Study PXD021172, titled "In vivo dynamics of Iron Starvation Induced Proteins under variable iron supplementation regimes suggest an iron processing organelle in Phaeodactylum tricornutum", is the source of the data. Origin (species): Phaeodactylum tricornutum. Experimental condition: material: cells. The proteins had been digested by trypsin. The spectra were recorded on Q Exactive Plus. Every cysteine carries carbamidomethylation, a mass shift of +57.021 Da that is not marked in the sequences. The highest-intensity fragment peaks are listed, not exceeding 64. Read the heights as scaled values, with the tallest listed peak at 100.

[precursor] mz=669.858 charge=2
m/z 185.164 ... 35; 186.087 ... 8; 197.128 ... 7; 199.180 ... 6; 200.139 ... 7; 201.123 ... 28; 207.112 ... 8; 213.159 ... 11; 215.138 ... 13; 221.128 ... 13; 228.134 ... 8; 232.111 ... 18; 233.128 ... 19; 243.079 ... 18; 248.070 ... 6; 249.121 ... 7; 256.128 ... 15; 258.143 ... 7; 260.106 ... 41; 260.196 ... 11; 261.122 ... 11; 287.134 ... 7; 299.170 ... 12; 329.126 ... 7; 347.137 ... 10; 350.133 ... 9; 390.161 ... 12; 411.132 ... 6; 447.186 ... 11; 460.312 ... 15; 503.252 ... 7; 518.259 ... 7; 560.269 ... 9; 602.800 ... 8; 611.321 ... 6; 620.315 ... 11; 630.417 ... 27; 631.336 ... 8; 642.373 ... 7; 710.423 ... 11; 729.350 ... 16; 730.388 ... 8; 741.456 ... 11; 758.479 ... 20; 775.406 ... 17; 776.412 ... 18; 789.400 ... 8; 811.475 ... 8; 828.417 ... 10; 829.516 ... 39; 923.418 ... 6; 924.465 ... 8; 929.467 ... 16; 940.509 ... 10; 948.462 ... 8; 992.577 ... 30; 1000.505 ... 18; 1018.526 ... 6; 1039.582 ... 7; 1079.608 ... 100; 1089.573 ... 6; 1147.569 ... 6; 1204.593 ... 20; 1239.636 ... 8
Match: VCSYAQGLSLIK (confident, 99%)
Monoisotopic mass: 1337.7013 Da; Cleavages seen: 8 of 11; From protein: phosphogluconate dehydrogenase (NADP(+)-dependent, decarboxylating) (PTTT1_LOCUS6543, A0A8J9RZK2); Species: Phaeodactylum tricornutum; Order not shown by the fragments: G7-L8, S9-L10, I11-K12
Annotation: a2 at 232.111; int. GLS at 258.143; b2 at 260.106; y2 at 260.196; int. QGL at 299.170; b3-H2O at 329.126; b3 at 347.137; int. CSY at 411.132; y4 at 460.312; y11-H2O++ at 611.321; y11++ at 620.315; y6 at 630.417; y7-NH3 at 741.456; y7 at 758.479; y8 at 829.516; y9 at 992.577; y10 at 1079.608; y11 at 1239.636